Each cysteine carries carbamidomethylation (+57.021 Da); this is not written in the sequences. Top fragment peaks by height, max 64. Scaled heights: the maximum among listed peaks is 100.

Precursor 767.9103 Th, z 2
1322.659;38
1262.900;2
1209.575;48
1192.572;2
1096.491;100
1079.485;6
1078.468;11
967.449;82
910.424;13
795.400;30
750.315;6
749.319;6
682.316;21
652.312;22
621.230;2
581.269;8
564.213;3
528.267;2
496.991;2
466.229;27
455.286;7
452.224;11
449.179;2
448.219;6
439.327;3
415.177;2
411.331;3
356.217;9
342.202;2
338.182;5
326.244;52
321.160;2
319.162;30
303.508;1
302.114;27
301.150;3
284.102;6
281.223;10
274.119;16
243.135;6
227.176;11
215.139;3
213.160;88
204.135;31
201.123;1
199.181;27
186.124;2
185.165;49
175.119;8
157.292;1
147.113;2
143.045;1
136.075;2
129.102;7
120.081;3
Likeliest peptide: IVLIEGDLTENYR (0.99)
Calculated mass: 1533.8039 Da
Share of listed intensity explained: 72%
Protein: Chaperonin-containing T-complex member BBS12 (BBS12, Q6ZW61)
Species: Homo sapiens
Precursor neutral mass: 1533.806 Da
Stretches of unproven order: I1-V2
Labelled peaks:
- y1, 175.12
- y2, 338.18
- y3, 452.22
- y4, 581.27
- y5, 682.32
- y6, 795.40
- y7, 910.42
- y8, 967.45
- y9, 1096.49
- y10, 1209.58
- y11, 1322.66
- b2, 213.16
- b3, 326.24
- b4, 439.33
- a2, 185.17
- a4, 411.33
- internal-LI-28, 199.18
- internal-LT, 215.14
- internal-LI, 227.18
- internal-IE, 243.14
- internal-LIE, 356.22
- internal-VLIE, 455.29
- imm Y, 136.08

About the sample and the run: This sample is of Homo sapiens origin. Proteins were subjected to digestion with trypsin. Frag. method: HCD.